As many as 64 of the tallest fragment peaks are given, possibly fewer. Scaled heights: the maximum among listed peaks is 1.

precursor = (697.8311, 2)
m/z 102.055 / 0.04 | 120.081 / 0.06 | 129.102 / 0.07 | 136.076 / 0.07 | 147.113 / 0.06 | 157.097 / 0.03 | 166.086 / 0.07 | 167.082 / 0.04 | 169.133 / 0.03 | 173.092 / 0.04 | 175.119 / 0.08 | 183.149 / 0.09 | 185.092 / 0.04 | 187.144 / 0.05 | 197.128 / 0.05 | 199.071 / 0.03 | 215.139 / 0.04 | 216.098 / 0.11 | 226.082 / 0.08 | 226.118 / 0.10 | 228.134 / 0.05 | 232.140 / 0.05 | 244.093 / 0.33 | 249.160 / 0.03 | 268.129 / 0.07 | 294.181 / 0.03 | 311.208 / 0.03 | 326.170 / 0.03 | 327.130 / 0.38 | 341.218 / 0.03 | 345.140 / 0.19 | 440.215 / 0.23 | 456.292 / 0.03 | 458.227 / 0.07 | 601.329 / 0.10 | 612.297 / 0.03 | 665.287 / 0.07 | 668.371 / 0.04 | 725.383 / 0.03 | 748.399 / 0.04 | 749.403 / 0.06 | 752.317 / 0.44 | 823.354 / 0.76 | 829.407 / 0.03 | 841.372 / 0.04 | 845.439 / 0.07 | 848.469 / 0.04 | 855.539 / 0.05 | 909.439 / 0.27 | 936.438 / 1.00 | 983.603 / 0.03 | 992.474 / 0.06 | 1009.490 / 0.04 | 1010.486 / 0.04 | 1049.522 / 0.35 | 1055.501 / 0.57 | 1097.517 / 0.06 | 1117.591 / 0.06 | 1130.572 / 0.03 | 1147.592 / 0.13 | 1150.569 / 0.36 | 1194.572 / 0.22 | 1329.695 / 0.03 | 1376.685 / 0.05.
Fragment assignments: {"y_1 +R": 175.12, "y_2 +G": 232.14, "y_5 +C(cam)C(cam)L": 665.29, "y_6 +S": 752.32, "y_7 +A": 823.35, "y_8 +L": 936.44, "y_9 +I": 1049.52, "y_10 +T": 1150.57, "b_2 +NE": 244.09, "b_3 +T": 345.14, "b_4 +I": 458.23, "b_2-H2O": 226.08, "b_3-H2O": 327.13, "b_4-H2O": 440.22, "a_2": 216.10, "internal-TI-CO": 187.14, "internal-TI-H2O": 197.13, "internal-TI": 215.14, "immonium E": 102.06}
Peptide: NETILASC(cam)C(cam)LGR at M+1, 90%
Modifications: carbamidomethylation on C8 and carbamidomethylation on C9 | Elemental formula: C55H96N18O20S2 | Monoisotopic mass: 1392.6490 Da | Intensity explained: 60% | Bond coverage: 8 of 11 | Residues whose order the peaks leave open: N1-E2, C8-L10

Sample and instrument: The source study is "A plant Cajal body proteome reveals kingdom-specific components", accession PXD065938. The biological source of the sample is Nicotiana benthamiana. The sample: material: leaf nuclear fractions and isolated Cajal bodies; extract: fluorescence-activated sorted nuclei and particles, crosslink reversed; method: label-free, Orbitrap Exploris 480, top20 HCD; pooled peak list. Enzymatic digestion was performed using trypsin. Fragment peaks have been charge-reduced to 1+ wherever their charge could be determined.